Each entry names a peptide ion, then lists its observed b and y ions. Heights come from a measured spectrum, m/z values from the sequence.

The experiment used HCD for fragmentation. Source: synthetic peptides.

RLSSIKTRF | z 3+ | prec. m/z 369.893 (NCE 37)
166.086; 0.080 [y1]
270.192; 0.200 [b2]
276.169; 0.510 [y4 2+]
322.187; 0.130 [y2]
357.224; 0.290 [b3]
423.235; 0.910 [y3]
444.257; 1.000 [b4]
551.330; 0.930 [y4]
557.341; 0.080 [b5]
664.414; 0.080 [y5]
685.436; 0.010 [b6]
751.446; 0.030 [y6]
838.478; 0.010 [y7]

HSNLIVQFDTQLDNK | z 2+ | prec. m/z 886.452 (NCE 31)
147.113; 0.180 [y1]
225.098; 1.000 [b2]
261.156; 0.700 [y2]
339.141; 0.440 [b3]
376.183; 0.390 [y3]
452.225; 1.000 [b4]
489.267; 0.340 [y4]
565.309; 0.880 [b5]
578.293; 0.050 [b10 2+]
617.325; 0.160 [y5]
664.378; 0.470 [b6]
718.373; 0.400 [y6]
774.407; 0.070 [y13 2+]
792.436; 0.300 [b7]
833.400; 0.220 [y7]
939.505; 0.120 [b8]
980.468; 0.310 [y8]
1054.532; 0.170 [b9]
1108.527; 0.260 [y9]
1155.579; 0.100 [b10]
1207.595; 0.620 [y10]
1283.638; 0.120 [b11]
1320.679; 0.240 [y11]
1396.722; 0.050 [b12]
1433.763; 0.070 [y12]
1511.749; 0.100 [b13]
1547.806; 0.150 [y13]
1634.838; 0.110 [y14]

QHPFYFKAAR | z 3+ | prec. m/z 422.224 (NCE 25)
175.119; 0.051 [y1]
223.148; 0.034 [y4 2+]
246.156; 0.034 [y2]
266.125; 0.034 [b2]
296.682; 0.034 [y5 2+]
317.193; 0.237 [y3]
378.214; 0.068 [y6 2+]
445.288; 0.186 [y4]
451.748; 0.085 [y7 2+]
500.274; 1.000 [y8 2+]
568.804; 0.017 [y9 2+]
592.357; 0.136 [y5]
755.420; 0.153 [y6]
902.488; 0.051 [y7]

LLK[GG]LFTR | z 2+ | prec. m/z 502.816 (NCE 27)
175.119; 0.070 [y1]
227.175; 0.200 [b2]
276.167; 0.110 [y2]
389.732; 0.360 [y5 2+]
423.235; 0.250 [y3]
446.274; 0.390 [y6 2+]
469.313; 0.280 [b3]
536.319; 0.580 [y4]
582.397; 0.060 [b4]
729.466; 0.040 [b5]
778.457; 1.000 [y5]
830.513; 0.020 [b6]
891.541; 0.180 [y6]

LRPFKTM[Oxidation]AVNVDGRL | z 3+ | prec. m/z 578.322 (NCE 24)
345.224; 1.000 [y3]
673.363; 1.000 [y6]
694.871; 1.000 [b12 2+]

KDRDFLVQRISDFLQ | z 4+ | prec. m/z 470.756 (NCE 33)
147.076; 0.410 [y1]
260.160; 0.020 [y2]
388.208; 0.030 [b6 2+]
437.743; 0.020 [b7 2+]
491.932; 0.290 [b12 3+]
515.257; 0.020 [b4]
540.955; 0.010 [b13 3+]
579.823; 0.010 [b9 2+]
737.394; 1.000 [b12 2+]
810.928; 0.240 [b13 2+]

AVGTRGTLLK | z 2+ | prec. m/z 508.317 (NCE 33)
147.113; 0.880 [y1]
171.113; 0.190 [b2]
228.134; 0.010 [b3]
260.197; 0.300 [y2]
322.180; 0.030 [b7 2+]
329.182; 0.010 [b4]
373.281; 0.020 [y3]
378.722; 0.030 [b8 2+]
423.264; 0.140 [y8 2+]
435.264; 0.010 [b9 2+]
472.798; 0.180 [y9 2+]
485.283; 0.040 [b5]
531.350; 0.030 [y5]
542.305; 0.020 [b6]
643.352; 0.170 [b7]
687.451; 0.020 [y6]
756.436; 1.000 [b8]
788.499; 0.030 [y7]
845.520; 0.560 [y8]
869.520; 0.860 [b9]
944.589; 0.030 [y9]

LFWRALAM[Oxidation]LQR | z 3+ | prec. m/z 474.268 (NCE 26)
175.119; 0.010 [y1]
261.160; 0.070 [b2]
303.178; 0.020 [y2]
416.262; 0.050 [y3]
487.782; 0.050 [y8 2+]
563.297; 0.050 [y4]
580.821; 1.000 [y9 2+]
634.334; 0.060 [y5]
654.356; 0.560 [y10 2+]
674.377; 0.020 [b5]
787.461; 0.020 [b6]
858.498; 0.020 [b7]

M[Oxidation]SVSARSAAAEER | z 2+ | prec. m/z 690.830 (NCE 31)
175.119; 0.400 [y1]
304.162; 1.000 [y2]
646.315; 0.400 [y6]
733.348; 0.100 [y7]
1077.499; 0.300 [b11]
1206.542; 0.100 [b12]

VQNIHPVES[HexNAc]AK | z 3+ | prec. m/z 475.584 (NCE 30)
147.113; 0.260 [y1]
218.150; 0.100 [y2]
228.134; 1.000 [b2]
296.664; 0.020 [b5 2+]
342.177; 0.630 [b3]
417.216; 0.050 [y6 2+]
455.261; 0.170 [b4]
485.746; 0.060 [y7 2+]
592.320; 0.340 [b5]
599.309; 0.100 [y9 2+]
663.338; 0.080 [y10 2+]
689.373; 0.030 [b6]
736.372; 0.020 [y5]
788.441; 0.020 [b7]
833.425; 0.160 [y6]
917.484; 0.030 [b8]
970.484; 0.050 [y7]

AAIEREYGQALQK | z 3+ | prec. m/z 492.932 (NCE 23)
143.081; 0.120 [b2]
147.113; 0.010 [y1]
256.166; 0.020 [b3]
275.171; 0.010 [y2]
388.255; 0.020 [y3]
459.293; 0.040 [y4]
509.751; 0.020 [b9 2+]
545.270; 0.010 [b10 2+]
546.793; 0.050 [y9 2+]
587.351; 0.020 [y5]
611.315; 0.340 [y10 2+]
644.373; 0.070 [y6]
667.857; 1.000 [y11 2+]
670.352; 0.020 [b6]
703.375; 0.230 [y12 2+]

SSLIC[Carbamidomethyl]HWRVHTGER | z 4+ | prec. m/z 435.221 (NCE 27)
175.071; 0.200 [b2]
175.119; 0.070 [y1]
231.619; 0.020 [y4 2+]
288.155; 0.020 [b3]
300.148; 0.020 [y5 2+]
361.183; 0.050 [y3]
393.204; 0.110 [y9 3+]
426.217; 0.080 [b10 3+]
427.733; 0.060 [y7 2+]
446.548; 0.430 [y10 3+]
462.231; 0.090 [y4]
478.907; 0.030 [b12 3+]
484.242; 0.750 [y11 3+]
520.773; 0.320 [y8 2+]
521.937; 1.000 [y12 3+]
550.948; 0.570 [y13 3+]
589.302; 0.400 [y9 2+]
599.290; 0.030 [y5]
638.822; 0.020 [b10 2+]
669.318; 0.850 [y10 2+]
698.358; 0.030 [y6]
717.857; 0.010 [b12 2+]
725.860; 0.270 [y11 2+]